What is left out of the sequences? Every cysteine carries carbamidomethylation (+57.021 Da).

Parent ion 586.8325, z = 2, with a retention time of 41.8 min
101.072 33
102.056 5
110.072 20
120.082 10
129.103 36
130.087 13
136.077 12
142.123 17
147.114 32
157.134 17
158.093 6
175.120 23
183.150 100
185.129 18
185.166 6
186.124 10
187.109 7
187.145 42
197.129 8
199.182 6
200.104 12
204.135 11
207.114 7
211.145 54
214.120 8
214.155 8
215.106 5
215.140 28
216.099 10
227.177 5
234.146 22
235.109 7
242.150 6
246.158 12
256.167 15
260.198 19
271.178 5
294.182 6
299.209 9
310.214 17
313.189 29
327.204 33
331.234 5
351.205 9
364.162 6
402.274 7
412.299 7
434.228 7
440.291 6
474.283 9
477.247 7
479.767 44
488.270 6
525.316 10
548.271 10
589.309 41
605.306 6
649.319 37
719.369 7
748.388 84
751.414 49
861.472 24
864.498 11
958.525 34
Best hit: ITPIVTNAESK (99%)
Chemical formula: C51H89N13O18
Theoretical neutral mass: 1171.6449 Da
Mass error: +4.8 ppm
Matched intensity: 38%
Bonds covered: 8 of 10
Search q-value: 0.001
Protein match: Acetyltransferase component of pyruvate dehydrogenase complex (LAT1, Q5AGX8)
Position in protein: 350-360
Precursor neutral mass: 1171.650 Da
Residues whose order the peaks leave open: I1-T2, A8-E9
Fragment ions: 102.056 -> imm E, 129.103 -> y1-H2O, 130.087 -> y1-NH3, 147.114 -> y1, 187.145 -> a2, 197.129 -> b2-H2O, 215.140 -> b2, 234.146 -> y2, 294.182 -> b3-H2O, 310.214 -> internal PIV, 434.228 -> y4, 479.767 -> y9++, 548.271 -> y5, 649.319 -> y6, 748.388 -> y7, 861.472 -> y8, 958.525 -> y9

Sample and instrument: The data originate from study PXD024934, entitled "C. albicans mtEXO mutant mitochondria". This one is from Candida albicans. Conditions of this sample: material: isolated mitochondria; extract: FASP trypsin digest. The peptides come from proteins digested with trypsin. MS instrument: LTQ Orbitrap Elite | fragmentation: HCD.